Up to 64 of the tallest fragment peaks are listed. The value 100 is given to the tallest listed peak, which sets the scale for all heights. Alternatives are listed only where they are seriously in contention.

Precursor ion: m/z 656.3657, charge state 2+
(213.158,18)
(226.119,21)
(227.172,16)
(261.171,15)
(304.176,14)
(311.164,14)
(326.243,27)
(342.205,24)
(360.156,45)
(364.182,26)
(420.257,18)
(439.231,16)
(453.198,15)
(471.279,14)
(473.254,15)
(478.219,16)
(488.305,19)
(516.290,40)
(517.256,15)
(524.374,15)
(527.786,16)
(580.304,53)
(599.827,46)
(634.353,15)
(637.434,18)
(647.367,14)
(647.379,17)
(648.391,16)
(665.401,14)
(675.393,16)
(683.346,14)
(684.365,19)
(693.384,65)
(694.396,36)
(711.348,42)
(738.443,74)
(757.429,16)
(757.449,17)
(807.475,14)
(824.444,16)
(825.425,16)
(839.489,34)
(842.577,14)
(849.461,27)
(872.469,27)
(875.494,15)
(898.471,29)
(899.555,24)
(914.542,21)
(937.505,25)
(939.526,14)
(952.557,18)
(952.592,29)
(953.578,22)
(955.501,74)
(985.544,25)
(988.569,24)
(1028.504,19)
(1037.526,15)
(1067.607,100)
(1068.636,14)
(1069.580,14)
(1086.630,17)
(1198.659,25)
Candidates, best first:
* LMDLTHLILDK (very high, 99%)
Mods: none; Molecular formula: C59H102N14O17S; Precursor error: -7.6 ppm; Cleavages seen: 8 of 10; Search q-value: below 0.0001; Protein match: Neuroguidin (NGDN, Q8NEJ9); Residues: 64-74; Observed mass: 1310.717 Da
Peak labels: 360.156 = b3; 420.257 = y7^2; 471.279 = y4-NH3; 488.305 = y4; 599.827 = y10^2; 647.367 = prec-H2O^2; 711.348 = b6; 738.443 = y6; 824.444 = b7; 839.489 = y7; 937.505 = b8; 952.592 = y8; 1067.607 = y9; 1198.659 = y10

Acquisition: Taxonomy: Homo sapiens. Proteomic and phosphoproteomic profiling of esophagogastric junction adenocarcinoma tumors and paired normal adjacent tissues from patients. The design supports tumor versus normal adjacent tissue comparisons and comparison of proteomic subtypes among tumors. The sample: material: esophagogastric junction tissue. The proteins underwent trypsin digestion. MS/MS acquired on autoflex.